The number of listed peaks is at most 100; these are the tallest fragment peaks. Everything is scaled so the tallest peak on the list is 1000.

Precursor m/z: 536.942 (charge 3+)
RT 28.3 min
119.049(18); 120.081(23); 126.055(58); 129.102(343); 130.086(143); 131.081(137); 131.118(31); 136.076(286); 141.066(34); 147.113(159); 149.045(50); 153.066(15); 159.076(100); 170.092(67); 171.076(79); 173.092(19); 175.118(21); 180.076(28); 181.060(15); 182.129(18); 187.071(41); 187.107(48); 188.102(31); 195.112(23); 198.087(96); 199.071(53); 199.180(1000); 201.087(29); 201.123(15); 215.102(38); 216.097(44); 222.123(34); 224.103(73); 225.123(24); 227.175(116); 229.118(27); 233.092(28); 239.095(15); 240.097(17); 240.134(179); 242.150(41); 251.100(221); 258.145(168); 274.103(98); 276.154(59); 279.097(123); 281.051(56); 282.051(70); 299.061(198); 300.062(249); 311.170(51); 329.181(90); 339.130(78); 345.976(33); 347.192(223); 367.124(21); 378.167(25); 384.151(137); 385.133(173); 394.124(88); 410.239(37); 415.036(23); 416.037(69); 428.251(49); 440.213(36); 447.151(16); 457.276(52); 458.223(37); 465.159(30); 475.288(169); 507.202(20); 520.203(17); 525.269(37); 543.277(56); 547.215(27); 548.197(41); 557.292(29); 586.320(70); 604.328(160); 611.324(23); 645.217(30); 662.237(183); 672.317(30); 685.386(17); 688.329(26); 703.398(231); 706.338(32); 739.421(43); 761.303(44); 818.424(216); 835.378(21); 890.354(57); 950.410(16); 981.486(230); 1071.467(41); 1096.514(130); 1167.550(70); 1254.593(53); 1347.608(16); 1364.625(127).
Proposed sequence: LIQSADYDVEKAEK (99%)
Formula: C70H113N17O26
Calculated mass: 1607.8043 Da
Explained intensity: 65%
Protein match: ATP-dependent Clp protease ATP-binding subunit ClpX (clpX, A0A0B6AP09)
Residues the ladder does not order: none
Ions assigned:
129.102  y1-H2O
130.086  y1-NH3
131.081  internal SA-CO
136.076  Y immonium
141.066  internal SA-H2O
147.113  y1
159.076  internal SA
173.092  internal AE-CO
187.071  internal AD
187.107  internal DV-CO
188.102  internal QS-CO
198.087  internal QS-H2O
199.180  a2
201.087  internal AE
201.123  internal VE-CO
215.102  internal DV
216.097  internal QS
227.175  b2
229.118  internal VE
242.150  internal IQ
251.100  internal DY-CO
258.145  y2-H2O
274.103  internal SAD
276.154  y2
279.097  internal DY
329.181  y3-H2O
347.192  y3
378.167  internal YDV
394.124  internal DYD
428.251  internal VEKA
457.276  y4-H2O
458.223  internal EKAE
465.159  internal ADYD
475.288  y4
586.320  y5-H2O
604.328  y5
685.386  y6-H2O
703.398  y6
818.424  y7
981.486  y8
1096.514  y9
1167.550  y10
1254.593  y11
1364.625  y12-H2O

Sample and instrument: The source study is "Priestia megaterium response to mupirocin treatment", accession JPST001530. The sample derives from Priestia megaterium NBRC 15308 = ATCC 14581. Experimental condition: strain: NBRC 15308 (ATCC 14581). Protein cleavage by trypsin. Spectra were acquired on Q Exactive.